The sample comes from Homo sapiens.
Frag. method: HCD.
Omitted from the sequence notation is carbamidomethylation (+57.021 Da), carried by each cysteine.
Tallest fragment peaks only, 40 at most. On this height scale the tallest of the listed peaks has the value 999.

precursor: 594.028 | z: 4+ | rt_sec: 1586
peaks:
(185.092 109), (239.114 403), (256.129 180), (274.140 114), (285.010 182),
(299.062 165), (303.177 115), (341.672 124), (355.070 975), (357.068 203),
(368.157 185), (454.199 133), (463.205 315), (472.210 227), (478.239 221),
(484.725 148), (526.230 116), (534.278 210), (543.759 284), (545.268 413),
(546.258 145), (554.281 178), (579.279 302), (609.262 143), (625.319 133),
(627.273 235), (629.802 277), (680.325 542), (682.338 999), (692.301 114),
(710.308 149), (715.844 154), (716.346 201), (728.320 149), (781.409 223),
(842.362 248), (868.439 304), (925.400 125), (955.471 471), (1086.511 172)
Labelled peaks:
y2 +QR	303.177
y4 +NH	554.281
y5 +A	625.319
y6 +G	682.338
y6(2+)	341.672
y7 +V	781.409
y8 +S	868.439
y9 +S	955.471
y9(2+)	478.239
y10 +M	1086.511
y10(2+)	543.759
y11(2+) +A	579.279
y12(2+) +T	629.802
y13(2+) +T	680.325
y14(2+) +A	715.844
b2 +TH	239.114
b3 +E	368.157
b5 +TG	526.230
b6 +T	627.273
b7 +T	728.320
b8 +N	842.362
b9(2+) +T	472.210
b6-H2O	609.262
b7-H2O	710.308
b9-H2O	925.400
b9-H2O(2+)	463.205
TAT-H2O internal	256.129
TAT internal	274.140
y14(2+) iso1	716.346
Call: THETGTTNTATTAMSSVGANHQR
P(correct): 99%
Calculated monoisotopic mass: 2372.0775 Da; Protein match: Host cell factor 1 (HCFC1, P51610); Position in protein: 1111-1133; Organism: Homo sapiens; Observed mass: 2372.083 Da